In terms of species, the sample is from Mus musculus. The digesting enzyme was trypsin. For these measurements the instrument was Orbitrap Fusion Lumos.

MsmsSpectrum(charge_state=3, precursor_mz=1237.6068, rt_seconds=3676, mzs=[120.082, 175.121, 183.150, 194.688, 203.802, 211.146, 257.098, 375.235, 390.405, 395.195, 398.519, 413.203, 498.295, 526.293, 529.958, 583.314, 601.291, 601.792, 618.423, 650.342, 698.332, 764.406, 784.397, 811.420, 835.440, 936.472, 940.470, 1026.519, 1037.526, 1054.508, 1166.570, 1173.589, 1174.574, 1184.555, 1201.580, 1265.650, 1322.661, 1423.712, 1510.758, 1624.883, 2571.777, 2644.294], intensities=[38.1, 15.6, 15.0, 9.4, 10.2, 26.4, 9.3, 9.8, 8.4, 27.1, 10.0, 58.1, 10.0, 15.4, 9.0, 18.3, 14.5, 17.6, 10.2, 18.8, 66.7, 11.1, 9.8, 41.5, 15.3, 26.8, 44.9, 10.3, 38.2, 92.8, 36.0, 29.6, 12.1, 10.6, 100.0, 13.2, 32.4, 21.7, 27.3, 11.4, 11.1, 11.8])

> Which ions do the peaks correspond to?
1201.580 = b7, 1054.508 = b6, 698.332 = b3, 413.203 = internal-PLSD, 940.470 = b5, 811.420 = b4, 1037.526 = y10, 120.082 = Imm-F, 1166.570 = y11, 1322.661 = y13, 1173.589 = a7, 1510.758 = y15, 936.472 = y9, 211.146 = internal-PL, 1423.712 = y14, 650.342 = y6, 583.314 = b2, 175.121 = y1, 526.293 = internal-PLSDL, 835.440 = y8, 183.150 = internal-PL-CO, 1265.650 = y12, 764.406 = y7, 1184.555 = b7-NH3, 1026.519 = a6, 375.235 = y3

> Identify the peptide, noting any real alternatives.
[TMTpro]-YDDIENFPLSDLMTEISTGVETTANSSTSLR - very high

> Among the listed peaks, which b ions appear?
b2, b3, b4, b5, b6 and b7.

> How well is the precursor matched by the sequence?
Error in ppm: +3.9 (calculated m/z 1237.6020).

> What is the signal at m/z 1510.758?
That's y15 at m/z 1510.758, in other words the last 15 residues (STGVETTANSSTSLR), charge 1+.

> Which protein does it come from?
Ral GTPase-activating protein subunit beta (Ralgapb, Q8BQZ4), residues 1341 to 1371.